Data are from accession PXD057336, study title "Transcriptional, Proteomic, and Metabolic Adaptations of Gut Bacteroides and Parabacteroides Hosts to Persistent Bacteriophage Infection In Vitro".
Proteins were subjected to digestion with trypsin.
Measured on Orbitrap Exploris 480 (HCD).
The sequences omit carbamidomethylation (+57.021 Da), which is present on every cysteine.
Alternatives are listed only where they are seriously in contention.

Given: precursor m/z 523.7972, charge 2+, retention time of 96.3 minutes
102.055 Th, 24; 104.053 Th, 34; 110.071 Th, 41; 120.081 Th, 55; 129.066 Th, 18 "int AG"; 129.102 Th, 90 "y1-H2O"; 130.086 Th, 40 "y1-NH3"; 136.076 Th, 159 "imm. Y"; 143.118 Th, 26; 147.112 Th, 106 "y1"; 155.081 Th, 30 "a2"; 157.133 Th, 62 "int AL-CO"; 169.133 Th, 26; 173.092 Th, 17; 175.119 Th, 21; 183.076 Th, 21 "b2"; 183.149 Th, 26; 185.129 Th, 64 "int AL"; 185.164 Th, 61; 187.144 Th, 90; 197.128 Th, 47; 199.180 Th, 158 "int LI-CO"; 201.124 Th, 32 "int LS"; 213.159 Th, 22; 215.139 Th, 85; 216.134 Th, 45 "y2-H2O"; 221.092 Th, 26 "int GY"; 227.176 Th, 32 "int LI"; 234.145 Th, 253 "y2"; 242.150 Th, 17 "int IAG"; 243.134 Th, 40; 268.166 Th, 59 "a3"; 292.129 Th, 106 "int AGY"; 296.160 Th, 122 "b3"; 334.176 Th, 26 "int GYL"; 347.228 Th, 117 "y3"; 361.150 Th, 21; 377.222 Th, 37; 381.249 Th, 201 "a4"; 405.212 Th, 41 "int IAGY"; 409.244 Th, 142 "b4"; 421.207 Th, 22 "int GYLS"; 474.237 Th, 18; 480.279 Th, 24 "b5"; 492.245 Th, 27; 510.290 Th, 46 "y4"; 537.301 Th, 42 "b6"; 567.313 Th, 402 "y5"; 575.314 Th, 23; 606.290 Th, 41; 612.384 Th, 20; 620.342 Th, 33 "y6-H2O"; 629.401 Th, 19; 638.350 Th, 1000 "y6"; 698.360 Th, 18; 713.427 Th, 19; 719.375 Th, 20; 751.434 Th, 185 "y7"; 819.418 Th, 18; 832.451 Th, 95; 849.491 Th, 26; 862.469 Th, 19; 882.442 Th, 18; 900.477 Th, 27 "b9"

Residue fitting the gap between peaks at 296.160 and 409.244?
That is a gap of 113.084, so it matches leucine or isoleucine (L/I) (residue mass 113.084).

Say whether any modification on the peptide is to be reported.
Yes. On the peptide: cyclisation to pyroglutamate on the N-terminus.

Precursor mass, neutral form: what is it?
The value is 1045.580 Da, the product of (m/z − 1.00728) and 2.

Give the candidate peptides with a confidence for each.
[-17.0265]-QALIAGYLSK [firm]

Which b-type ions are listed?
b2, b3, b4, b5, b6 and b9.

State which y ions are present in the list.
y1, y2, y3, y4, y5, y6 and y7.

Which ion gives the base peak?
For m/z 638.350, the assignment is y6: the last 6 residues (AGYLSK), charge 1+.